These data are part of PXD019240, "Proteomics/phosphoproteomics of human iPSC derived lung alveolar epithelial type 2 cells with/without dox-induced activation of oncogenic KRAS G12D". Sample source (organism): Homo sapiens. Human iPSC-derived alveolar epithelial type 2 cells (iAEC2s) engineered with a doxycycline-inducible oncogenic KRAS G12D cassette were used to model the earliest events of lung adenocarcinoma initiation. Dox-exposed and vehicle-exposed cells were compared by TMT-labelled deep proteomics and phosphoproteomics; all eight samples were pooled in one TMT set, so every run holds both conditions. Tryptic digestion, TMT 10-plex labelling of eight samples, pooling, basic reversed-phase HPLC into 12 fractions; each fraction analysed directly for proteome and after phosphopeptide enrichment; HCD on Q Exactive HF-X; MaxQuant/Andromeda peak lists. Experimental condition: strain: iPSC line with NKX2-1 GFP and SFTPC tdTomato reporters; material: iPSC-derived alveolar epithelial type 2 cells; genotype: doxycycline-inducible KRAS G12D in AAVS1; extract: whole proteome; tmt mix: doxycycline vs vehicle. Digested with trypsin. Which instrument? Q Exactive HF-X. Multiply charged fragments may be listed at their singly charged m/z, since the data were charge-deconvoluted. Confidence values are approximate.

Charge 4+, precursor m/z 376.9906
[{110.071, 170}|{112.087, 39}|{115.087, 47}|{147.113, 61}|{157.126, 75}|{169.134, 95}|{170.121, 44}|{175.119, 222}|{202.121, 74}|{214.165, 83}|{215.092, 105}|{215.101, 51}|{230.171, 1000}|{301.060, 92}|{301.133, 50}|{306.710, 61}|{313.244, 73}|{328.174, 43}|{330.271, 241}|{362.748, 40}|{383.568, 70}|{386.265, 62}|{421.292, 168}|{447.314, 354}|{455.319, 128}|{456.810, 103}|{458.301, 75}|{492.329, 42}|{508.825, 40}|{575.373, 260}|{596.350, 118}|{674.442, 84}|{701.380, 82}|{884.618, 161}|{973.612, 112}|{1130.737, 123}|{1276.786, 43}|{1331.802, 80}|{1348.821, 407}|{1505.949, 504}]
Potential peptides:
  (tmt)-RAEDK(tmt)AK(tmt) (fairly confident)
Formula: C57[13C]12H120N15[15N]3O18
Calculated monoisotopic mass: 1503.9342 Da
Error: -0.6 ppm
Matched intensity: 27%
Bonds covered: 3 of 6
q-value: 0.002
From protein: Dynactin subunit 1 (DCTN1, Q14203)
Position in protein: 238-244
Protein's organism: Homo sapiens
Measured neutral mass: 1503.933 Da
Peak labels: 447.314 [y2+], 386.265 [b1+], 701.380 [b4+], 112.087 [R-NH3 immonium], 230.171 [whole tag]